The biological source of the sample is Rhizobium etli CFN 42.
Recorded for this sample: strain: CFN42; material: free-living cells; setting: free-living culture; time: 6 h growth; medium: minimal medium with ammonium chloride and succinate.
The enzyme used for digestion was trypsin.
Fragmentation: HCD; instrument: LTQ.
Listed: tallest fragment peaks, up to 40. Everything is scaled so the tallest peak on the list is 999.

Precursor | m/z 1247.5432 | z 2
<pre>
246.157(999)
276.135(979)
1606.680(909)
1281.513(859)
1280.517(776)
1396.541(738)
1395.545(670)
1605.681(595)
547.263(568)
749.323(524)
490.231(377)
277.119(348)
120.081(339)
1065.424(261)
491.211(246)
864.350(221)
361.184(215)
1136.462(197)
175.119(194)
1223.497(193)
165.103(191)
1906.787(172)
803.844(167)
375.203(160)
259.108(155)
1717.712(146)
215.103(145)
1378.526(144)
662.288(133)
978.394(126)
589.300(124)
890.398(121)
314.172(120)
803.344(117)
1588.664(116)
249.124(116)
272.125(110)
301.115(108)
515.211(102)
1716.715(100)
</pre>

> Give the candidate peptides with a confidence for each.
FQVDVGDQPLN(+0.98)GSASNDSDWDAR, 0.98

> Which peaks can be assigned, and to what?
120.081: Imm-F, 175.119: y1, 215.103: int(VD), 246.157: y2, 259.108: b2-17, 272.125: int(DVG), 276.135: b2, 301.115: int(GDQ), 314.172: int(VDV), 361.184: y3, 375.203: b3, 490.231: b4, 547.263: y4, 589.300: b5, 662.288: y5, 749.323: y6, 803.344: y15^2, 803.844: y15^2 M+1, 864.350: y7, 978.394: y8, 1065.424: y9, 1136.462: y10, 1223.497: y11, 1280.517: y12, 1281.513: y12 M+1, 1378.526: y13-17, 1395.545: y13, 1396.541: y13 M+1, 1588.664: y15-17, 1605.681: y15, 1606.680: y15 M+1, 1716.715: y16-17, 1717.712: y16-17 M+1

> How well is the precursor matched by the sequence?
Calc. m/z 1247.5413, error +1.5 ppm.

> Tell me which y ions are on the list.
y1, y2, y3, y4, y5, y6, y7, y8, y9, y10, y11, y12, y13 and y15.

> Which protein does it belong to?
Porin (ropAch1, Q2KAI4), residues 65 to 87 (other genes whose proteins hold it: 1).